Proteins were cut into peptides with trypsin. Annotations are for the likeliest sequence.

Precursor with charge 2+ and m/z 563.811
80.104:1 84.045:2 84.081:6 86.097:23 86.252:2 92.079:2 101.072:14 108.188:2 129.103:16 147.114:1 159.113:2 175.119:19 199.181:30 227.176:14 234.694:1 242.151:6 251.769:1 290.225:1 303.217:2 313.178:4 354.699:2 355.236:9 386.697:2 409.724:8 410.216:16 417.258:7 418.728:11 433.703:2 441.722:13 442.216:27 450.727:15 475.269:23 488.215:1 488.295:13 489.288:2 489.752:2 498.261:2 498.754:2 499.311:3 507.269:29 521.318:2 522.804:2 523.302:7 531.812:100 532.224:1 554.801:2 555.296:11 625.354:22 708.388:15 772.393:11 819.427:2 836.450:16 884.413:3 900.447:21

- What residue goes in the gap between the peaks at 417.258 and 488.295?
  The spacing comes out at 71.037. That corresponds to alanine (A), residue mass 71.037.

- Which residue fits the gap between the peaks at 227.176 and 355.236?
  The interval measures 128.060 and matches glutamine (Q), residue mass 128.059.

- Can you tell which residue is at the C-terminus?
  Arginine (R)

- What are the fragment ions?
  y1 +R at 175.12 | y2 +K at 303.22 | y3 +N at 417.26 | y4 +A at 488.30 | y5 +H at 625.35 | y5^2+ at 313.18 | y6 +M(ox) at 772.39 | y6^2+ at 386.70 | y7 +Q at 900.45 | y7^2+ at 450.73 | y8^2+ +L at 507.27 | b2 +IL at 227.18 | b3 +Q at 355.24 | y6-CH4SO at 708.39 | y6-CH4SO^2+ at 354.70 | y7-CH4SO at 836.45 | y7-CH4SO^2+ at 418.73 | y7-NH3^2+ at 442.22 | y8-CH4SO^2+ at 475.27 | y8-NH3^2+ at 498.75 | a2 at 199.18 | precursor-CH4SO^2+ at 531.81 | precursor-H2O^2+ at 554.80 | precursor-NH3^2+ at 555.30 | internal LQ at 242.15 | imm. Q-NH3 at 84.05 | imm. K-NH3 at 84.08 | imm. L/I at 86.10 | imm. Q at 101.07

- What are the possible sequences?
  ILQM(ox)HANKR, firm

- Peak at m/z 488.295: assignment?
  m/z 488.295 is assigned as y4, that is, the last 4 residues (ANKR), charge 1+.